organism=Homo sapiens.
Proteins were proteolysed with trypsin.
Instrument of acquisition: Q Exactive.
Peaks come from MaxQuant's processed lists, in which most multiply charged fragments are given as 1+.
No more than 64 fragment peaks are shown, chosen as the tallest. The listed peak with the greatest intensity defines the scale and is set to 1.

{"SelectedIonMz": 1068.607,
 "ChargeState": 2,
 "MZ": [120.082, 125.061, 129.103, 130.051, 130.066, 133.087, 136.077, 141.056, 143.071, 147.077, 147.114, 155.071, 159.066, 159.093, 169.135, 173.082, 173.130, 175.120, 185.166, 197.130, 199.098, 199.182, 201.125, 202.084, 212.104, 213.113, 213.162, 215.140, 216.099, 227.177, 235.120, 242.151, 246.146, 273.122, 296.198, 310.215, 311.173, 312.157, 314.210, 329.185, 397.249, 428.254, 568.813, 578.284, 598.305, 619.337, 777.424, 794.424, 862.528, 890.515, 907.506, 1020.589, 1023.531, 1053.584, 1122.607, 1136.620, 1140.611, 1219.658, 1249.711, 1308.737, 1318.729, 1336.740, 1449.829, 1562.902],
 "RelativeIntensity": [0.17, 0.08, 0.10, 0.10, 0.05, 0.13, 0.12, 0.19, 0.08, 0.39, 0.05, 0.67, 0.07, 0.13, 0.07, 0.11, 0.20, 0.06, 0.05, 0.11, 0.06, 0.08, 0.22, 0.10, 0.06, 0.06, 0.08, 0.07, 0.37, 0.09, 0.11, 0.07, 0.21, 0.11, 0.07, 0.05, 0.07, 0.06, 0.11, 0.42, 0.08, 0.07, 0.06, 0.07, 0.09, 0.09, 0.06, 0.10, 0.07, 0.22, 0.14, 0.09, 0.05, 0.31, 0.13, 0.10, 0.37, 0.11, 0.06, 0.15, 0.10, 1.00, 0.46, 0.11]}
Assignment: SILTQPHLYSPVLISQLVQ
Posterior probability: 99%
Modified residues: none; Chemical formula: C99H162N24O28; Monoisotopic mass: 2135.1990 Da; Matched intensity: 67%; Backbone bonds with an ion: 12 of 18; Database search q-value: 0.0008; Protein match: Protein transport protein Sec16A (SEC16A, O15027); Measured neutral mass: 2135.199 Da; Residues the ladder does not order: S1-I2, T4-H7, S15-L17
Matched peaks:
- y1, 147.077
- y2, 246.146
- b2, 201.125
- b3, 314.210
- b7, 777.424
- b8, 890.515
- b9, 1053.584
- b10, 1140.611
- b11^2, 619.337
- b12, 1336.740
- b13, 1449.829
- b14, 1562.902
- y1-NH3, 130.051
- b3-H2O, 296.198
- b4-H2O, 397.249
- b10-H2O, 1122.607
- b11-H2O, 1219.658
- b12-H2O, 1318.729
- a2, 173.130
- a12, 1308.737
- internal PV-CO, 169.135
- internal VL-CO, 185.166
- internal PV, 197.130
- internal IL-CO, 199.182
- internal VL, 213.162
- internal LT, 215.140
- internal SQ, 216.099
- internal IL, 227.177
- internal PH, 235.120
- internal QL, 242.151
- internal PVL, 310.215
- internal ISQ-H2O, 311.173
- internal ISQ, 329.185
- internal SQLV, 428.254
- internal PHLYS, 598.305
- immonium Y, 136.077